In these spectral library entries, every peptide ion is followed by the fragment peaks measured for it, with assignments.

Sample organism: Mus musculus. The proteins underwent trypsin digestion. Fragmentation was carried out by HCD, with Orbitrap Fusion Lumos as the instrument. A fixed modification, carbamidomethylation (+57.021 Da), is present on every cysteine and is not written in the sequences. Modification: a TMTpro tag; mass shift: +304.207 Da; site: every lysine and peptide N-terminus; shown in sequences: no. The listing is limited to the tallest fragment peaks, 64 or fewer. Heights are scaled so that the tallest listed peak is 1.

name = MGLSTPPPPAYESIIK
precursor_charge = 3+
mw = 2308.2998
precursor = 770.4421
# peak_mz	relative abundance	label
110.071	0.136
120.081	0.123
136.076	0.101	Imm-Y
149.107	0.073
149.116	0.073
149.125	0.104
149.134	0.201
149.143	0.358
149.154	0.378
149.163	0.193
149.172	0.123
149.181	0.076
175.119	0.081
178.254	0.108
178.263	0.393
212.104	0.097
230.171	0.206
300.878	0.071
305.215	0.139	intact tag
343.214	0.118
363.203	0.080	int. PPPA
371.744	0.069
377.712	0.110
379.714	0.151
388.287	0.107
392.246	0.122
437.246	0.089
450.318	0.083
451.321	1.000	y(1)
460.257	0.177	int. PPPPA
493.275	0.116	b(2)
497.790	0.085
508.343	0.196
558.257	0.124	int. PPAYE
564.405	0.751	y(2)
602.385	0.191
606.362	0.278	b(3)
627.278	0.082
627.349	0.081
637.399	0.107
655.308	0.080	int. PPPAYE
661.389	0.252	y(9)++
669.398	0.085
675.382	0.153	b(4)-H2O
677.489	0.127	y(3)
684.385	0.129
693.394	0.181	b(4)
703.429	0.088
708.888	0.087
709.917	0.142	y(10)++
748.437	0.079
750.414	0.104
752.365	0.108
758.438	0.172	y(11)++
764.519	0.220	y(4)
776.431	0.683	b(5)-H2O
794.443	0.684	b(5)
831.493	0.109
929.580	0.094
960.537	0.091
980.963	0.089
994.580	0.071
1224.722	0.095	y(8)
1321.769	0.110	y(9)
Match probability: 0.99

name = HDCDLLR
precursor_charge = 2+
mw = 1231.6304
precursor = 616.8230
# peak_mz	relative abundance	label
110.071	0.129	Imm-H
116.070	0.046
120.081	0.079
158.092	0.067	y(1)-NH3
173.150	0.047
175.119	0.667	y(1)
178.053	0.057
178.260	0.329
210.025	0.120
211.009	0.360
212.021	0.064
213.005	0.121
215.126	0.050
230.170	0.331
232.177	0.101
271.177	0.049	y(2)-NH3
284.918	0.104
288.203	0.091	y(2)
305.215	0.185	intact tag
323.225	0.066
371.176	0.045
391.092	0.085	int. DCD
401.287	0.928	y(3)
414.278	0.060	a(1)
416.683	0.940	b(4)++
442.274	0.145	b(1)
451.319	0.129
459.228	0.121
473.223	0.194	b(5)++
528.155	0.062
557.300	0.281	b(2)
580.361	0.061
583.332	0.079
607.816	0.077	prec-H2O++
608.310	0.076	prec-NH3++
676.345	0.840	y(5)
783.442	0.125
791.376	0.165	y(6)
819.323	0.047
832.357	0.499	b(4)
845.503	0.075
846.002	0.150
892.521	0.046
898.395	0.048
903.407	0.050
928.432	0.086
945.441	0.190	b(5)
997.576	0.048
1003.471	0.152
1055.484	0.179
1057.489	0.097
1058.511	0.115
1059.491	0.050
1060.494	0.269
1072.499	0.985
1073.599	0.119
1075.504	0.399
1075.629	0.047
1076.511	0.524
1077.512	0.713
1077.617	0.145
1078.512	1.000
1101.501	0.075
1106.517	0.059
Match probability: 0.99

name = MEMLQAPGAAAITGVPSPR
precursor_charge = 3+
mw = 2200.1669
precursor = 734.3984
# peak_mz	relative abundance	label
101.071	0.078	Imm-Q
104.053	0.059	Imm-M
120.081	0.069
136.076	0.080
155.082	0.174	int. PG
169.134	0.088	int. VP-CO
175.119	0.082	y(1)
178.257	0.137
178.267	0.057
197.129	0.105	int. VP
198.124	0.058
200.103	0.044	int. QA
226.119	0.422	int. APG
230.171	0.101
242.150	0.058	int. LQ
255.145	0.120	y(2)-NH3
269.161	0.094	y(5)-H2O++
297.156	0.330	int. QAP
305.215	0.111	intact tag
323.226	0.111
340.198	0.093
368.193	0.269	int. PGAAA
388.288	0.065
405.216	0.123
418.299	0.090
436.256	0.092	b(1)
439.230	0.106	y(4)-NH3
451.320	0.093
456.257	0.452	y(4)
469.245	0.083
481.278	0.049	int. PGAAAI
504.762	0.140
548.373	0.078
555.325	0.070	y(5)
565.299	0.373	b(2)
597.336	0.051	y(13)++
612.348	0.384	y(6)
656.358	0.077
663.383	0.137
668.342	0.096	a(3)
695.339	0.046
696.339	1.000	b(3)
713.396	0.545	y(7)
770.447	0.047
781.427	0.079	a(4)
784.415	0.065
809.424	0.505	b(4)
826.480	0.432	y(8)
885.493	0.044
897.516	0.361	y(9)
909.485	0.050	a(5)
937.482	0.558	b(5)
964.526	0.045
968.555	0.311	y(10)
980.527	0.052	a(6)
1008.519	0.771	b(6)
1022.545	0.104
1023.530	0.083
1039.588	0.082	y(11)
1096.613	0.211	y(12)
1100.567	0.071
1101.564	0.097
1193.665	0.790	y(13)
1264.704	0.086	y(14)
Match probability: 0.99

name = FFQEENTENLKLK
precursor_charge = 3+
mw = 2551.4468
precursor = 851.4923
# peak_mz	relative abundance	label
110.071	0.255
120.081	0.211	Imm-F
136.076	0.121
178.254	0.253
178.264	0.942
230.170	0.776
232.176	0.136
274.122	0.378
305.214	0.492	intact tag
323.226	0.167
329.128	0.117
346.176	0.113
388.287	0.248
406.262	0.211
418.298	0.096
424.288	0.243	a(1)
426.744	0.144
437.188	0.144
451.320	1.000	y(1)
452.284	0.603	b(1)
505.332	0.163
550.389	0.150
555.399	0.122	y(4)++
564.406	0.481	y(2)
599.353	0.250	b(2)
612.420	0.114	y(5)++
618.323	0.114
625.388	0.091
636.264	0.093
650.337	0.150
652.399	0.245
681.429	0.125
695.350	0.269
727.411	0.272	b(3)
737.368	0.218
781.446	0.420
794.474	0.103
795.471	0.235
808.401	0.136
845.817	0.125	prec-NH3+++
856.451	0.151	b(4)
879.445	0.175
924.513	0.219
936.968	0.099
939.381	0.110
965.563	0.474
980.484	0.090
982.594	0.119
985.495	0.264	b(5)
995.027	0.210	b(11)++
996.706	0.174	y(3)
1051.103	0.109	y(12)++
1051.565	0.148	b(12)++
1061.573	0.230
1092.616	0.118
1093.622	0.371
1099.537	0.165	b(6)
1164.657	0.244
1189.663	0.144
1196.667	0.227
1198.675	0.523
1200.588	0.115	b(7)
1223.832	0.118	y(5)
1389.690	0.228
Match probability: 0.99

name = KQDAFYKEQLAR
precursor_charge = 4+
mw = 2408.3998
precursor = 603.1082
# peak_mz	relative abundance	label
110.071	0.061
136.075	0.056	Imm-Y
158.092	0.061	y(1)-NH3
175.119	0.379	y(1)
178.053	0.061
178.258	0.284
210.025	0.416
222.112	0.073
230.170	0.342
232.177	0.104
240.123	0.075
305.215	0.164	intact tag
323.225	0.069
369.262	0.113	b(1)++
388.288	0.080
404.283	0.100
451.320	0.116
487.299	0.202	y(4)
490.805	0.438	b(3)++
526.323	0.118	b(4)++
598.694	0.114	b(7)+++
598.853	0.101	prec-NH3++++
599.858	0.102	b(5)++
606.377	0.058
616.343	0.055	y(5)
641.712	0.143	b(8)+++
684.398	0.169	b(9)+++
702.409	0.117
715.411	0.441	y(9)++
726.750	0.063
727.420	0.255
745.091	0.077
745.762	0.169
746.428	0.228
750.096	0.129
750.430	1.000
760.097	0.055
760.431	0.175
772.922	0.054	y(10)++
820.474	0.069
823.982	0.094
824.482	0.167
825.486	0.402
836.954	0.110	y(11)++
884.500	0.054
1009.551	0.054
1012.063	0.063
1036.557	0.092
1038.578	0.083
1040.073	0.099
1044.594	0.129
1045.073	0.478
1048.598	0.439
1059.571	0.146
1063.086	0.072
1064.589	0.116
1065.090	0.198
1269.681	0.056
1273.690	0.066
1274.705	0.092
1492.824	0.060
1494.826	0.058
1944.048	0.064
1947.058	0.058
Match probability: 0.99

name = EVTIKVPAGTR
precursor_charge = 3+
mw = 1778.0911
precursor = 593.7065
# peak_mz	relative abundance	label
110.071	0.061
120.081	0.036
136.076	0.033
175.119	0.099	y(1)
178.259	0.087
185.165	0.100
213.160	0.064
230.170	0.128
235.119	0.072
237.124	0.177
265.119	0.054
305.215	0.085	intact tag
316.163	0.026	y(3)-NH3
323.225	0.049
342.203	0.032
388.288	0.075
434.258	0.099	b(1)
451.321	0.035
461.305	0.031
484.252	0.062	y(5)-NH3
501.279	0.195	y(5)
533.326	0.050	b(2)
579.029	0.040
590.385	0.184	b(5)++
600.347	0.058	y(6)
623.893	0.044	y(9)++
625.923	0.033
634.376	0.050	b(3)
639.918	0.155	b(6)++
673.430	0.092	y(10)++
691.346	0.061
737.950	0.032
747.459	0.036	b(4)
775.473	0.098
792.396	0.027
802.485	0.029
802.985	0.075
803.985	0.089
809.986	0.236
811.492	0.483
811.994	0.791
812.496	1.000
825.488	0.036
826.996	0.043
1032.653	0.072	y(7)
1122.708	0.029
1123.707	0.031
1145.740	0.028	y(8)
1190.744	0.028
1246.780	0.064	y(9)
1345.850	0.033	y(10)
1393.813	0.036
1394.826	0.041
1449.835	0.026
1451.848	0.039
1458.831	0.088
1462.847	0.056
1464.851	0.125
1466.854	0.199
1468.870	0.261
1492.845	0.029
1494.852	0.047
1497.871	0.045
1498.853	0.027
Match probability: 0.99